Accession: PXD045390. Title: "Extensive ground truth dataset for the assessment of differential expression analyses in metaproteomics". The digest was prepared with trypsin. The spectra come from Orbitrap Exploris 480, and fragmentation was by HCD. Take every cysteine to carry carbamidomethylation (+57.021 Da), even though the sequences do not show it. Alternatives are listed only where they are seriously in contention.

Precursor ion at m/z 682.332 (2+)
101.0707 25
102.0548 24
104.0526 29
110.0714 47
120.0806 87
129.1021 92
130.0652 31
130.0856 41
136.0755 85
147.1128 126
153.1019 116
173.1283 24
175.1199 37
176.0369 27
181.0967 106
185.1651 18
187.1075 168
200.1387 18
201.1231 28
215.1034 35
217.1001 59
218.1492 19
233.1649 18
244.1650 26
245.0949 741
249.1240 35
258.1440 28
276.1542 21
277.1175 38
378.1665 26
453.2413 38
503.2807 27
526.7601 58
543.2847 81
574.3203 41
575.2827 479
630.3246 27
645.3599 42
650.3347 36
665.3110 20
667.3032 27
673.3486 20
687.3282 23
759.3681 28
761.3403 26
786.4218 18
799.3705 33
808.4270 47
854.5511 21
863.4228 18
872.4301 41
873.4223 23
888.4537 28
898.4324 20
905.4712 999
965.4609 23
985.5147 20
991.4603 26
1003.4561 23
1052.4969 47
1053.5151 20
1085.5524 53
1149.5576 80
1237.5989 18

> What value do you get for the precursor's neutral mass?
A neutral mass of 1362.649 Da follows from (m/z − 1.00728) × 2.

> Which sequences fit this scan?
DVPM[+15.9949]PYAANLEK, probability 0.99

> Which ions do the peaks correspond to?
y(1) (147.11); y(2) (276.15); y(4) (503.28); y(5) (574.32); y(6) (645.36); y(7) (808.43); y(8) (905.47); y(8)^2+ (453.24); y(9) (1052.50); y(9)^2+ (526.76); y(10) (1149.56); y(10)^2+ (575.28); b(2) (215.10); y(1)-H2O (129.10); y(1)-NH3 (130.09); y(2)-H2O (258.14); y(8)-NH3 (888.45); y(10)-CH4SO^2+ (543.28); a(2) (187.11); precursor-CH4SO^2+ (650.33); internal-PM[+15.9949]-CO (217.10); internal-PM[+15.9949] (245.09); internal-PYAANL (630.32); Imm-E (102.05); Imm-M (104.05); Imm-Y (136.08)